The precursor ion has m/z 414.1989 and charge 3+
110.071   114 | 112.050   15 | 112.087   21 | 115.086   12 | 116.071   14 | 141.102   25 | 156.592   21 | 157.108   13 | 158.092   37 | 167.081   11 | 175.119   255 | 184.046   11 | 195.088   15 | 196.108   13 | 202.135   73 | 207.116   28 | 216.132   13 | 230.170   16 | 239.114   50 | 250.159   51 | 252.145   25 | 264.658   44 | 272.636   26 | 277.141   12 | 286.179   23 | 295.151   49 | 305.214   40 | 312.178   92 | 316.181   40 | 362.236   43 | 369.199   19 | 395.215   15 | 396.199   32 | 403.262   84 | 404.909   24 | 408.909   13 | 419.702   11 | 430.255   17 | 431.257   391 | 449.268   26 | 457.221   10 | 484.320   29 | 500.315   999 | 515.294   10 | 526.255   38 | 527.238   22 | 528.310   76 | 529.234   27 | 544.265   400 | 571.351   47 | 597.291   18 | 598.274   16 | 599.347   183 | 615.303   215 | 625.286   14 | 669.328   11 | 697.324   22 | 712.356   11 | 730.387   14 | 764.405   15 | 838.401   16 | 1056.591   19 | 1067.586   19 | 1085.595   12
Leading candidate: [TMTpro]-GS[Phospho]PAMTHR
ID confidence: very strong
Calculated monoisotopic mass: 1239.5756 Da | Error: -0.6 ppm | Explained intensity: 56% | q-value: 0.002 | Observed mass: 1239.575 Da
Peaks accounted for: 544.265 y4, 431.257 b2-H3PO4, 175.119 y1, 615.303 y5, 599.347 b4-H3PO4, 110.071 Imm-H, 312.178 y2, 528.310 b3-H3PO4, 239.114 internal TH, 295.151 y2-NH3, 362.236 b1, 305.214 whole tag, 526.255 y4-H2O, 158.092 y1-NH3, 396.199 y3-NH3, 207.116 y3++, 529.234 b2, 272.636 y4++, 527.238 y4-NH3, 697.324 b4, 156.592 y2++, 112.087 Imm-R-NH3, 597.291 y5-H2O, 598.274 y5-NH3, 395.215 y3-H2O, 730.387 b5-H3PO4, 157.108 y1-H2O, 712.356 y6, 669.328 a4

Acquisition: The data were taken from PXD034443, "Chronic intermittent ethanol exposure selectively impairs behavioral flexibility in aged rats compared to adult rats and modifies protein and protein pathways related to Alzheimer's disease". Taxonomy: Rattus norvegicus. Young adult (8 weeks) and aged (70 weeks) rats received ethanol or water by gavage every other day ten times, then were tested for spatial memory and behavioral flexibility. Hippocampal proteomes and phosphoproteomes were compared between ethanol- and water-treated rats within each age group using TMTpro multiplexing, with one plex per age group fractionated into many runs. Recorded for this sample: material: hippocampus; time: young adult (8 weeks old at start); extract: phosphopeptide enrichment; tmt mix: ethanol gavage and water gavage rats; fraction: 10. Digestion was done with trypsin. Analysis was carried out on Q Exactive HF.